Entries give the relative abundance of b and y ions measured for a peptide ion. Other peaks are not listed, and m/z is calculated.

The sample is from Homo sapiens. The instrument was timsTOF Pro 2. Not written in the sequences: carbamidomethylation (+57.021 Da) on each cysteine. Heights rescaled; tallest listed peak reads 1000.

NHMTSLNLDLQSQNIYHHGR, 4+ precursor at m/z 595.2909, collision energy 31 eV
peak_mz: 252.109 | ab: 412 | ion: b2
peak_mz: 369.199 | ab: 456 | ion: y3
peak_mz: 383.150 | ab: 632 | ion: b3
peak_mz: 391.706 | ab: 522 | ion: y6(2+)
peak_mz: 399.682 | ab: 993 | ion: b7(2+)
peak_mz: 448.728 | ab: 820 | ion: y7(2+)
peak_mz: 484.197 | ab: 754 | ion: b4
peak_mz: 506.258 | ab: 496 | ion: y4
peak_mz: 556.273 | ab: 1000 | ion: y9(2+)
peak_mz: 571.229 | ab: 519 | ion: b5
peak_mz: 620.302 | ab: 735 | ion: y10(2+)
peak_mz: 669.322 | ab: 239 | ion: y5
peak_mz: 676.845 | ab: 276 | ion: y11(2+)
peak_mz: 684.313 | ab: 680 | ion: b6
peak_mz: 734.358 | ab: 88 | ion: y12(2+)
peak_mz: 782.406 | ab: 382 | ion: y6
peak_mz: 790.900 | ab: 618 | ion: y13(2+)
peak_mz: 798.356 | ab: 246 | ion: b7
peak_mz: 896.449 | ab: 184 | ion: y7
peak_mz: 911.440 | ab: 346 | ion: b8
peak_mz: 1024.507 | ab: 279 | ion: y8
peak_mz: 1026.467 | ab: 364 | ion: b9
peak_mz: 1102.519 | ab: 198 | ion: b19(2+)
peak_mz: 1111.539 | ab: 467 | ion: y9
peak_mz: 1139.551 | ab: 559 | ion: b10

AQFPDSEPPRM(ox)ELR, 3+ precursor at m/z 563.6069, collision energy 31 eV
peak_mz: 288.203 | ab: 359 | ion: y2
peak_mz: 347.171 | ab: 435 | ion: b3
peak_mz: 417.246 | ab: 306 | ion: y3
peak_mz: 444.224 | ab: 359 | ion: b4
peak_mz: 522.269 | ab: 352 | ion: y8(2+)
peak_mz: 563.270 | ab: 475 | ion: b10(2+)
peak_mz: 565.785 | ab: 308 | ion: y9(2+)
peak_mz: 623.298 | ab: 395 | ion: y10(2+)
peak_mz: 671.825 | ab: 684 | ion: y11(2+)
peak_mz: 745.359 | ab: 1000 | ion: y12(2+)
peak_mz: 775.326 | ab: 173 | ion: b7
peak_mz: 817.435 | ab: 240 | ion: y6
peak_mz: 914.488 | ab: 198 | ion: y7

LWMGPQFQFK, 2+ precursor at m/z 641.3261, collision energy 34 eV
peak_mz: 294.181 | ab: 894 | ion: y2
peak_mz: 300.171 | ab: 659 | ion: b2
peak_mz: 422.240 | ab: 471 | ion: y3
peak_mz: 431.211 | ab: 567 | ion: b3
peak_mz: 488.233 | ab: 524 | ion: b4
peak_mz: 569.308 | ab: 236 | ion: y4
peak_mz: 585.285 | ab: 630 | ion: b5
peak_mz: 697.367 | ab: 735 | ion: y5
peak_mz: 713.344 | ab: 476 | ion: b6
peak_mz: 794.420 | ab: 1000 | ion: y6
peak_mz: 851.441 | ab: 586 | ion: y7
peak_mz: 982.482 | ab: 500 | ion: y8
peak_mz: 988.471 | ab: 332 | ion: b8
peak_mz: 1135.539 | ab: 264 | ion: b9
peak_mz: 1168.561 | ab: 346 | ion: y9

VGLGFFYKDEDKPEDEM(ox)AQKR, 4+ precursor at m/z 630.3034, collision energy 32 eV
peak_mz: 431.272 | ab: 452 | ion: y3
peak_mz: 502.310 | ab: 583 | ion: y4
peak_mz: 560.259 | ab: 1000 | ion: y9(2+)
peak_mz: 621.340 | ab: 543 | ion: b6
peak_mz: 624.306 | ab: 187 | ion: y10(2+)
peak_mz: 649.345 | ab: 257 | ion: y5
peak_mz: 681.820 | ab: 652 | ion: y11(2+)
peak_mz: 746.341 | ab: 513 | ion: y12(2+)
peak_mz: 778.388 | ab: 270 | ion: y6
peak_mz: 813.396 | ab: 748 | ion: b14(2+)
peak_mz: 867.902 | ab: 726 | ion: y14(2+)
peak_mz: 893.415 | ab: 430 | ion: y7
peak_mz: 935.431 | ab: 504 | ion: b16(2+)
peak_mz: 949.433 | ab: 322 | ion: y15(2+)
peak_mz: 1022.457 | ab: 478 | ion: y8
peak_mz: 1022.968 | ab: 665 | ion: y16(2+)
peak_mz: 1119.510 | ab: 530 | ion: y9
peak_mz: 1606.701 | ab: 257 | ion: y13

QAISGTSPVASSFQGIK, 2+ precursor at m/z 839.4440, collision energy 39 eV
peak_mz: 313.187 | ab: 430 | ion: b3
peak_mz: 400.219 | ab: 444 | ion: b4
peak_mz: 445.277 | ab: 457 | ion: y4
peak_mz: 457.241 | ab: 512 | ion: b5
peak_mz: 558.288 | ab: 560 | ion: b6
peak_mz: 592.345 | ab: 41 | ion: y5
peak_mz: 645.320 | ab: 539 | ion: b7
peak_mz: 679.377 | ab: 410 | ion: y6
peak_mz: 766.409 | ab: 508 | ion: y7
peak_mz: 837.446 | ab: 1000 | ion: y8
peak_mz: 841.441 | ab: 355 | ion: b9
peak_mz: 936.515 | ab: 417 | ion: y9
peak_mz: 999.511 | ab: 386 | ion: b11
peak_mz: 1033.568 | ab: 444 | ion: y10
peak_mz: 1120.600 | ab: 396 | ion: y11
peak_mz: 1221.647 | ab: 478 | ion: y12
peak_mz: 1233.611 | ab: 324 | ion: b13
peak_mz: 1278.669 | ab: 317 | ion: y13
peak_mz: 1365.701 | ab: 314 | ion: y14

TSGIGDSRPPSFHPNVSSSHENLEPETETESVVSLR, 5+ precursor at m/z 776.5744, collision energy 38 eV
peak_mz: 246.108 | ab: 83 | ion: b3
peak_mz: 287.190 | ab: 117 | ion: y5(2+)
peak_mz: 288.203 | ab: 66 | ion: y2
peak_mz: 359.193 | ab: 75 | ion: b4
peak_mz: 375.235 | ab: 202 | ion: y3
peak_mz: 445.751 | ab: 110 | ion: y8(2+)
peak_mz: 474.303 | ab: 766 | ion: y4
peak_mz: 510.272 | ab: 94 | ion: y9(2+)
peak_mz: 528.259 | ab: 94 | ion: b11(2+)
peak_mz: 531.241 | ab: 32 | ion: b6
peak_mz: 573.372 | ab: 455 | ion: y5
peak_mz: 660.404 | ab: 1000 | ion: y6
peak_mz: 670.323 | ab: 233 | ion: b13(2+)
peak_mz: 673.844 | ab: 79 | ion: y12(2+)
peak_mz: 718.849 | ab: 96 | ion: b14(2+)
peak_mz: 774.374 | ab: 160 | ion: b8
peak_mz: 775.871 | ab: 84 | ion: b15(2+)
peak_mz: 789.446 | ab: 180 | ion: y7
peak_mz: 825.405 | ab: 77 | ion: b16(2+)
peak_mz: 868.921 | ab: 78 | ion: b17(2+)
peak_mz: 871.427 | ab: 91 | ion: b9
peak_mz: 890.494 | ab: 205 | ion: y8
peak_mz: 955.953 | ab: 73 | ion: b19(2+)
peak_mz: 968.480 | ab: 42 | ion: b10
peak_mz: 1019.537 | ab: 53 | ion: y9
peak_mz: 1024.483 | ab: 12 | ion: b20(2+)
peak_mz: 1028.495 | ab: 13 | ion: y18(2+)
peak_mz: 1055.512 | ab: 56 | ion: b11
peak_mz: 1089.004 | ab: 65 | ion: b21(2+)
peak_mz: 1120.584 | ab: 88 | ion: y10
peak_mz: 1146.025 | ab: 77 | ion: b22(2+)
peak_mz: 1202.568 | ab: 110 | ion: b23(2+)
peak_mz: 1202.580 | ab: 48 | ion: b12
peak_mz: 1249.627 | ab: 55 | ion: y11
peak_mz: 1267.089 | ab: 73 | ion: b24(2+)
peak_mz: 1270.609 | ab: 37 | ion: y23(2+)
peak_mz: 1315.615 | ab: 92 | ion: b25(2+)
peak_mz: 1339.639 | ab: 48 | ion: b13
peak_mz: 1346.680 | ab: 79 | ion: y12
peak_mz: 1475.722 | ab: 41 | ion: y13

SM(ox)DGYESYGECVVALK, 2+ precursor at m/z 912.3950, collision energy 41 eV
peak_mz: 235.075 | ab: 616 | ion: b2
peak_mz: 331.234 | ab: 632 | ion: y3
peak_mz: 350.102 | ab: 411 | ion: b3
peak_mz: 407.123 | ab: 450 | ion: b4
peak_mz: 529.371 | ab: 109 | ion: y5
peak_mz: 570.186 | ab: 1000 | ion: b5
peak_mz: 699.229 | ab: 298 | ion: b6
peak_mz: 786.261 | ab: 302 | ion: b7
peak_mz: 818.444 | ab: 244 | ion: y7
peak_mz: 875.466 | ab: 333 | ion: y8
peak_mz: 949.324 | ab: 582 | ion: b8
peak_mz: 1038.529 | ab: 407 | ion: y9
peak_mz: 1125.561 | ab: 484 | ion: y10
peak_mz: 1254.604 | ab: 205 | ion: y11
peak_mz: 1417.667 | ab: 205 | ion: y12
peak_mz: 1493.556 | ab: 326 | ion: b13

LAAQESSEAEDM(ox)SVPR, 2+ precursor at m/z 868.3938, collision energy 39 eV
peak_mz: 272.172 | ab: 1000 | ion: y2
peak_mz: 384.224 | ab: 802 | ion: b4
peak_mz: 513.267 | ab: 508 | ion: b5
peak_mz: 600.299 | ab: 411 | ion: b6
peak_mz: 605.308 | ab: 767 | ion: y5
peak_mz: 687.331 | ab: 528 | ion: b7
peak_mz: 720.334 | ab: 782 | ion: y6
peak_mz: 816.373 | ab: 482 | ion: b8
peak_mz: 849.377 | ab: 482 | ion: y7
peak_mz: 887.411 | ab: 858 | ion: b9
peak_mz: 920.414 | ab: 741 | ion: y8
peak_mz: 1049.457 | ab: 259 | ion: y9
peak_mz: 1131.480 | ab: 310 | ion: b11
peak_mz: 1136.489 | ab: 701 | ion: y10
peak_mz: 1223.521 | ab: 548 | ion: y11
peak_mz: 1352.563 | ab: 259 | ion: y12

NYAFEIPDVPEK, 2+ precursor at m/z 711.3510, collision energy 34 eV
peak_mz: 278.114 | ab: 562 | ion: b2
peak_mz: 349.151 | ab: 758 | ion: b3
peak_mz: 373.208 | ab: 902 | ion: y3
peak_mz: 472.277 | ab: 447 | ion: y4
peak_mz: 496.219 | ab: 906 | ion: b4
peak_mz: 625.262 | ab: 586 | ion: b5
peak_mz: 684.356 | ab: 1000 | ion: y6
peak_mz: 738.346 | ab: 742 | ion: b6
peak_mz: 797.440 | ab: 508 | ion: y7
peak_mz: 926.483 | ab: 402 | ion: y8
peak_mz: 1073.551 | ab: 553 | ion: y9
peak_mz: 1144.589 | ab: 295 | ion: y10

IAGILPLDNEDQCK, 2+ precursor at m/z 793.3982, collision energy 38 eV
peak_mz: 242.150 | ab: 1000 | ion: b3
peak_mz: 355.234 | ab: 626 | ion: b4
peak_mz: 468.318 | ab: 808 | ion: b5
peak_mz: 550.229 | ab: 473 | ion: y4
peak_mz: 679.272 | ab: 502 | ion: y5
peak_mz: 793.315 | ab: 391 | ion: y6
peak_mz: 908.341 | ab: 110 | ion: y7
peak_mz: 1118.478 | ab: 374 | ion: y9
peak_mz: 1231.562 | ab: 157 | ion: y10

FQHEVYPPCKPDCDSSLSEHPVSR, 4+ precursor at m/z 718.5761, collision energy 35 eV
peak_mz: 406.206 | ab: 1000 | ion: y7(2+)
peak_mz: 413.193 | ab: 159 | ion: b3
peak_mz: 458.272 | ab: 767 | ion: y4
peak_mz: 542.236 | ab: 513 | ion: b4
peak_mz: 549.781 | ab: 572 | ion: y10(2+)
peak_mz: 595.331 | ab: 316 | ion: y5
peak_mz: 607.294 | ab: 147 | ion: y11(2+)
peak_mz: 641.304 | ab: 947 | ion: b5
peak_mz: 687.309 | ab: 496 | ion: y12(2+)
peak_mz: 724.374 | ab: 239 | ion: y6
peak_mz: 744.823 | ab: 375 | ion: y13(2+)
peak_mz: 793.349 | ab: 584 | ion: y14(2+)
peak_mz: 804.367 | ab: 289 | ion: b6
peak_mz: 811.406 | ab: 445 | ion: y7
peak_mz: 887.372 | ab: 236 | ion: b14(2+)
peak_mz: 901.420 | ab: 209 | ion: b7
peak_mz: 924.490 | ab: 221 | ion: y8
peak_mz: 974.404 | ab: 381 | ion: b16(2+)
peak_mz: 1034.465 | ab: 127 | ion: y18(2+)
peak_mz: 1098.554 | ab: 198 | ion: y10
peak_mz: 1158.504 | ab: 333 | ion: b9
peak_mz: 1373.611 | ab: 209 | ion: y12

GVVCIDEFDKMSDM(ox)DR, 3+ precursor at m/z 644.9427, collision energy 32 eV
peak_mz: 416.196 | ab: 737 | ion: b4
peak_mz: 639.240 | ab: 649 | ion: y5
peak_mz: 645.260 | ab: 351 | ion: y10(2+)
peak_mz: 759.316 | ab: 751 | ion: y12(2+)
peak_mz: 839.331 | ab: 668 | ion: y13(2+)
peak_mz: 888.865 | ab: 1000 | ion: y14(2+)
peak_mz: 898.376 | ab: 625 | ion: y7
peak_mz: 1013.403 | ab: 307 | ion: y8
peak_mz: 1160.471 | ab: 322 | ion: y9
peak_mz: 1289.514 | ab: 542 | ion: y10

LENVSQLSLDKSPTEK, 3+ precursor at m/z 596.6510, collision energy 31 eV
peak_mz: 243.134 | ab: 954 | ion: b2
peak_mz: 357.177 | ab: 479 | ion: b3
peak_mz: 561.288 | ab: 246 | ion: y5
peak_mz: 666.854 | ab: 1000 | ion: y12(2+)
peak_mz: 689.383 | ab: 352 | ion: y6
peak_mz: 756.899 | ab: 394 | ion: b14(2+)
peak_mz: 773.410 | ab: 370 | ion: y14(2+)
peak_mz: 804.410 | ab: 349 | ion: y7
peak_mz: 837.931 | ab: 546 | ion: y15(2+)
peak_mz: 917.494 | ab: 239 | ion: y8
peak_mz: 1004.526 | ab: 384 | ion: y9
peak_mz: 1117.610 | ab: 225 | ion: y10
peak_mz: 1431.769 | ab: 282 | ion: y13